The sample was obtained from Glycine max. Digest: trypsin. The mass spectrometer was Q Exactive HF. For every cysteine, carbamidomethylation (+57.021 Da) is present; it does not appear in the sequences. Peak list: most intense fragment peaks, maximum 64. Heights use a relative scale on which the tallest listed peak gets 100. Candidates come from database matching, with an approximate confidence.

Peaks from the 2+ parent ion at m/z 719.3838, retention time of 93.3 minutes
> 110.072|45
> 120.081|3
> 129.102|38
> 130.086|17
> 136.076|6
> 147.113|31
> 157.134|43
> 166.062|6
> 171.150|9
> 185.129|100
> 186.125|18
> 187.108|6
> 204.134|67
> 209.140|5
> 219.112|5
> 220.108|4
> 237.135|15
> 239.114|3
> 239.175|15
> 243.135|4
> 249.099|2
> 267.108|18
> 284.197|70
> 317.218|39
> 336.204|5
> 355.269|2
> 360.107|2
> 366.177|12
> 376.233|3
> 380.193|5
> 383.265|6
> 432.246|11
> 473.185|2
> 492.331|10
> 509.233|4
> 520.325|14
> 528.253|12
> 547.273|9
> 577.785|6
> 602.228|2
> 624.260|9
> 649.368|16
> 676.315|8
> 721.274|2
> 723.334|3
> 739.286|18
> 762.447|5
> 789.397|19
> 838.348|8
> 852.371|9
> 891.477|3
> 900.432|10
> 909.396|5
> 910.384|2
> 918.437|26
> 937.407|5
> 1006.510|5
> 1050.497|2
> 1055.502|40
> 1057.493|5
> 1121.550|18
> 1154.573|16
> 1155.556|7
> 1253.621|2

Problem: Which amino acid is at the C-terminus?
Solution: K, lysine.

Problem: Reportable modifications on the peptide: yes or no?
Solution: No, there is none to report.

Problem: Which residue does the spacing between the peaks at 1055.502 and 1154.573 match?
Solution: Observed difference: 99.071. Matching residue: valine (V). Residue mass: 99.068.

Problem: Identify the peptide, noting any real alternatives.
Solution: ALVVHELEDDLGK
Posterior probability: 99%

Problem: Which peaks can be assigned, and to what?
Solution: 185.129 [b2]; 284.197 [b3]; 204.134 [y2]; 110.072 [imm H]; 157.134 [a2]; 1055.502 [y9]; 317.218 [y3]; 129.102 [y1-18]; 147.113 [y1]; 918.437 [y8]; 789.397 [y7]; 186.125 [y2-18]; 267.108 [internal-HE]; 1121.550 [b10]; 130.086 [y1-17]; 649.368 [b6]; 1154.573 [y10]; 237.135 [internal-VH]; 520.325 [b5]; 528.253 [y9^2+]; 366.177 [internal-VHE]; 432.246 [y4]; 492.331 [a5]; 900.432 [y8-18]; 547.273 [y5]; 676.315 [y6]; 383.265 [b4]; 187.108 [y2-17]; 577.785 [y10^2+]; 1006.510 [b9]; 336.204 [internal-VVH]; 380.193 [internal-HEL]; 762.447 [b7]; 209.140 [internal-VH-28]; 509.233 [internal-HELE]; 243.135 [internal-EL]; 239.114 [internal-HE-28]; 360.107 [internal-EDD]; 249.099 [internal-HE-18]; 473.185 [internal-LEDD]; 355.269 [a4]

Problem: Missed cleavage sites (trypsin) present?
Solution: Zero.

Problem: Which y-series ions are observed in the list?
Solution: y1, y2, y3, y4, y5, y6, y7, y8, y9 and y10.